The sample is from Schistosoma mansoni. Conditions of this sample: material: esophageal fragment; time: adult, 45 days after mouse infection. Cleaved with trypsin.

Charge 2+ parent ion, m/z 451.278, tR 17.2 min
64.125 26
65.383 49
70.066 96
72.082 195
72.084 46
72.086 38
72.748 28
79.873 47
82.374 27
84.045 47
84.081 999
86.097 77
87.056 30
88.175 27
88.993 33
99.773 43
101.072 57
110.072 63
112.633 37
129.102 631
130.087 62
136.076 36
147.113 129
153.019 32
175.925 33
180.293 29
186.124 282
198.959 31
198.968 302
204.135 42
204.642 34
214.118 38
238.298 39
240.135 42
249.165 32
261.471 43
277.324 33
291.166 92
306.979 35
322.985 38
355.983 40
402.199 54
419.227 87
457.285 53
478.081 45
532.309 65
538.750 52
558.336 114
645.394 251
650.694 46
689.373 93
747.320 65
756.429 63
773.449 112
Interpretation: KQLLQSGK (99%)
Modified residues: none
Molecular formula: C39H72N12O12
Monoisotopic mass: 900.5393 Da
Bond coverage: 7 of 7
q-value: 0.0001
Fragment assignments: 147.113 = y1, 204.135 = y2, 291.166 = y3, 419.227 = y4, 532.309 = y5, 645.394 = y6, 773.449 = y7, 129.102 = y1-H2O, 130.087 = y1-NH3, 186.124 = y2-H2O, 402.199 = y4-NH3, 756.429 = y7-NH3, 240.135 = b2-NH3, 84.045 = imm(Q-NH3), 84.081 = imm(K-NH3), 86.097 = imm(L/I), 101.072 = imm(Q)